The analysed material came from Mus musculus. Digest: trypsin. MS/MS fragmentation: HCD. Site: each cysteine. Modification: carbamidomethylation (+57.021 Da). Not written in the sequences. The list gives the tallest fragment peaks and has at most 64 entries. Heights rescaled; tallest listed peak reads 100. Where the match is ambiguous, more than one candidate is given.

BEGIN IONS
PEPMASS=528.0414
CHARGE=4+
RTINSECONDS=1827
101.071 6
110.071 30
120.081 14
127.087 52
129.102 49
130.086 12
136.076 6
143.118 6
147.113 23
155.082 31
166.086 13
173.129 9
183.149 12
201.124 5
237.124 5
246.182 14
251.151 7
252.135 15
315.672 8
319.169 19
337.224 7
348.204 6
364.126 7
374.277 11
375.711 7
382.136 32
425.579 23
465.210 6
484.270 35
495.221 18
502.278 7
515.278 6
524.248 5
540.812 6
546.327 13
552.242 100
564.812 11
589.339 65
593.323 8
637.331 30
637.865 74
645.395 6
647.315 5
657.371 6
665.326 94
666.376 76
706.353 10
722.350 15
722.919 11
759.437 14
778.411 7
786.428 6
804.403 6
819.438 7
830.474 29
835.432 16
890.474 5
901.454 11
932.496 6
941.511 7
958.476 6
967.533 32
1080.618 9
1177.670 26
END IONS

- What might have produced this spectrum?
  DEHLGILGPPIHANVGDKVK [near certain, 99%]

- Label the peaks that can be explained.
  147.113: y1
246.182: y2
374.277: y3
546.327: y5
645.395: y6
759.437: y7
830.474: y8
967.533: y9
484.270: y9^2+
1080.618: y10
540.812: y10^2+
1177.670: y11
589.339: y11^2+
637.865: y12^2+
425.579: y12^3+
666.376: y13^2+
722.919: y14^2+
382.136: b3
495.221: b4
552.242: b5
665.326: b6
778.411: b7
835.432: b8
129.102: y1-H2O
130.086: y1-NH3
657.371: y13-H2O^2+
364.126: b3-H2O
647.315: b6-H2O
524.248: a5
637.331: a6
127.087: int GP-CO
155.082: int GP
251.151: int HL
252.135: int GPP
348.204: int PIH
110.071: Imm-H

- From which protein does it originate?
  Ceruloplasmin (Cp, Q61147), residues 797 to 816.

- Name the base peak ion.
  m/z 552.242, ion b5, the first 5 residues (DEHLG), charge 1+.

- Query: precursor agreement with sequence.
  We calculate m/z 528.0417, so the error is -0.6 ppm.